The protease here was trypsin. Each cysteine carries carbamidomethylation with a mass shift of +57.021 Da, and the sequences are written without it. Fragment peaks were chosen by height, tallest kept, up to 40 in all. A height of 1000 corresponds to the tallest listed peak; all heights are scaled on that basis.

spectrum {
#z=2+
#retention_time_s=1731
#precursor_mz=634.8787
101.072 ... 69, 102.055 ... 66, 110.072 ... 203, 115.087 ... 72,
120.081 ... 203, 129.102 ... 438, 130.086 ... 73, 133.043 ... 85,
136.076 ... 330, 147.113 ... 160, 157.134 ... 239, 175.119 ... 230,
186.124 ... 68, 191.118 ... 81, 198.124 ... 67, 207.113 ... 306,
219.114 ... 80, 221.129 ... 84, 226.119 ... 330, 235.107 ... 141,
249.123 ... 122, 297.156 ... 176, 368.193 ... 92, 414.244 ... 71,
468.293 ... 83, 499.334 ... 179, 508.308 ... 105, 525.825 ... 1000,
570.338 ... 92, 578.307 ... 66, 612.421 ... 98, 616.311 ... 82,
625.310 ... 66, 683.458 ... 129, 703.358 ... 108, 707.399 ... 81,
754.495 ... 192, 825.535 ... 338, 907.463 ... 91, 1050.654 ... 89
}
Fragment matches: y_10++ (525.825) | y_1-H2O (129.102) | y_8 (825.535) | imm(F) (120.081) | y_7 (754.495) | y_4 (499.334) | internal APQ (297.156) | y_1 (147.113) | y_6 (683.458) | y_5 (612.421) | internal APQA (368.193) | y_10 (1050.654) | a_2 (191.118) | b_2 (219.114) | y_1-NH3 (130.086) | imm(Q) (101.072)
Peptide call: FAPQAAALPVRK
Confidence in the match: high, 99%
PTMs: none
Molecular formula: C59H97N17O14
Theoretical neutral mass: 1267.7401 Da
Precursor mass error: +2.2 ppm
Explained intensity: 52%
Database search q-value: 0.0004
Order not fixed by the main ion series: F1-A2, P3-Q4, P9-R11